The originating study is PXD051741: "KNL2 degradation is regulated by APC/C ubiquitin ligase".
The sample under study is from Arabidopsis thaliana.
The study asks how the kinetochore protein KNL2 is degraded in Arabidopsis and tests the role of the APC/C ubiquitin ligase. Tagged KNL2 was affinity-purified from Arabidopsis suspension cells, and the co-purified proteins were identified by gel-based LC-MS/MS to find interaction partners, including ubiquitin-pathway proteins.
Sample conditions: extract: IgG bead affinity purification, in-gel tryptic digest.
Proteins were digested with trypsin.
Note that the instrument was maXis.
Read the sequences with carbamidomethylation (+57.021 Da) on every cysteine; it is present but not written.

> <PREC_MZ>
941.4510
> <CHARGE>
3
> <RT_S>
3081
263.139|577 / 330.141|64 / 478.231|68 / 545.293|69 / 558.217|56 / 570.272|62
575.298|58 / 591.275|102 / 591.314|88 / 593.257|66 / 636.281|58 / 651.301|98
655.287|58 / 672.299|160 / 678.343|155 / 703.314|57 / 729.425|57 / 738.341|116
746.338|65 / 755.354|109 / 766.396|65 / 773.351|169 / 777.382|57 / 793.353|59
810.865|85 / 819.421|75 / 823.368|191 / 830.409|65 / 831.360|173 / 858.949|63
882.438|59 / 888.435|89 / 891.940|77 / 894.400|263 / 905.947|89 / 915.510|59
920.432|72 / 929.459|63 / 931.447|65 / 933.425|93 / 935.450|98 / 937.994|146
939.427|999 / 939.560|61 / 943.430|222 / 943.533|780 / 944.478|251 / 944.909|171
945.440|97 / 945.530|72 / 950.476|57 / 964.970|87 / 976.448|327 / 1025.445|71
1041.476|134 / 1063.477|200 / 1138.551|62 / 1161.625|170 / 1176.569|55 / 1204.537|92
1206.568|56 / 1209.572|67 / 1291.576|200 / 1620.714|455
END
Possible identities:
1) IEHLQLLGEGAPSDASYFASTETEEK: highly likely, 90%
Mods: none | Theoretical neutral mass: 2821.3294 Da | Precursor error: +0.6 ppm | Matched intensity: 18% | Observed mass: 2821.331 Da | Stretches of unproven order: I1-A11, P12-A15, S20-T23, E24-K26
Identified fragments:
m/z 766.396: b(15) 2+
m/z 823.368: y(7)
m/z 831.360: y(15) 2+
m/z 882.438: b(17)-H2O 2+
m/z 894.400: y(8)
m/z 935.450: prec-H2O 3+
m/z 964.970: b(18) 2+
m/z 1041.476: y(9)
m/z 1161.625: b(11)
m/z 1204.537: y(10)
m/z 1209.572: b(23) 2+
m/z 1291.576: y(11)